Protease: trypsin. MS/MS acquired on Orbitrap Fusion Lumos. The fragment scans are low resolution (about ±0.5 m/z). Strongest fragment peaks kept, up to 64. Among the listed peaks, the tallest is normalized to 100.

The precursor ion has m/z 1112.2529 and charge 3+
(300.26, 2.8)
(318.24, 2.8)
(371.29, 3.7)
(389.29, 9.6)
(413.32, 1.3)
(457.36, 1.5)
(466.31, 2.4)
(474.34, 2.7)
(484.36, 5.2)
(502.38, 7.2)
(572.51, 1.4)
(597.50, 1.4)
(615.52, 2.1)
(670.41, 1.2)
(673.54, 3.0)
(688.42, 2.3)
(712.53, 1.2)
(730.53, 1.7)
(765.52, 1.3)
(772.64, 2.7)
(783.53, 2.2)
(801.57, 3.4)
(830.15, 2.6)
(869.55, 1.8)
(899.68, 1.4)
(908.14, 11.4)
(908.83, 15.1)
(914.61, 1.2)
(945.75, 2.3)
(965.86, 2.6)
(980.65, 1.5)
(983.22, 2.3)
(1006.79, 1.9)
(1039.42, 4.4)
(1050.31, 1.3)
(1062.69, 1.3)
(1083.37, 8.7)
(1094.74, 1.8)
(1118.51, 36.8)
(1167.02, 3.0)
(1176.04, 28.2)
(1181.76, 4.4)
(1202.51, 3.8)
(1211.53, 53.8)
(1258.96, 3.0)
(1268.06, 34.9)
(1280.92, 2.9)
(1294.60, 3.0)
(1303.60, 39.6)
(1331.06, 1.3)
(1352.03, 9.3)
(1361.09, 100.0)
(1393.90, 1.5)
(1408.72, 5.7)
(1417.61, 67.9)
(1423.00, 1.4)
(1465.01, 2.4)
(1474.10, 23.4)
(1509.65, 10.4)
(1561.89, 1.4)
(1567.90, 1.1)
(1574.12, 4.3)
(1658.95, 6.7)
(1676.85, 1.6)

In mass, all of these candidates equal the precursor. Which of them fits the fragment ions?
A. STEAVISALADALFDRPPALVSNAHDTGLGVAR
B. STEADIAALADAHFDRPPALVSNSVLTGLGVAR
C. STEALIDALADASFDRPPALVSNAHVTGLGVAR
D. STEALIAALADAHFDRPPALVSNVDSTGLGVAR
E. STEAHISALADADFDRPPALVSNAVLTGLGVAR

C = STEALIDALADASFDRPPALVSNAHVTGLGVAR.

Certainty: firm
Labelled peaks: y27^2 at 1361.09, y28^2 at 1417.61, y24^2 at 1211.53, y26^2 at 1303.60, y22^2 at 1118.51, y25^2 at 1268.06, y23^2 at 1176.04, y29^2 at 1474.10, y18^2 at 908.14, y30^2 at 1509.65, b4 at 389.29, y27-H2O^2 at 1352.03, b5 at 502.38, b5-H2O at 484.36, y20^2 at 1039.42, y12 at 1181.76, y31^2 at 1574.12, b4-H2O at 371.29, b8 at 801.57, y7 at 673.54, y13 at 1280.92, b3-H2O at 300.26, b3 at 318.24, a5 at 474.34, y19^2 at 965.86, y29^3 at 983.22, b8-H2O at 783.53, b6 at 615.52, y11 at 1094.74, y14 at 1393.90, y10 at 980.65, b9 at 914.61